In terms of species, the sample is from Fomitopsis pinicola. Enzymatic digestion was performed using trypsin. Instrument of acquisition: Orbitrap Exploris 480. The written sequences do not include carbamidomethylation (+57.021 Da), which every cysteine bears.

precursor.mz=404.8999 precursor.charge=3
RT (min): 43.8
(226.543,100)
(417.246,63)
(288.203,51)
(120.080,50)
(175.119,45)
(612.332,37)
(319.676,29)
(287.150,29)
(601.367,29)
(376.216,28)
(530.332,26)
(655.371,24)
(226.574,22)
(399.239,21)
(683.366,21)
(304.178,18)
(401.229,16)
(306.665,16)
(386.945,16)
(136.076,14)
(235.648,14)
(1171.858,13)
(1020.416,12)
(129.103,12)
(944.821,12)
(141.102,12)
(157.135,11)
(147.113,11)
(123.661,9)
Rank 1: FRPPNALELR
Confidence: high
Mods: none
Elemental formula: C55H89N17O14
Theoretical neutral mass: 1211.6775 Da
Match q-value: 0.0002
Measured neutral mass: 1211.678 Da
Stretches of unproven order: F1-R2, P4-N5
Peak annotations:
- F immonium, 120.080
- y1, 175.119
- b2-17, 287.150
- y2, 288.203
- b2, 304.178
- b5^2, 306.665
- y3-18, 399.239
- b3, 401.229
- y3, 417.246
- y4, 530.332
- y5, 601.367
- b5, 612.332
- a6, 655.371
- b6, 683.366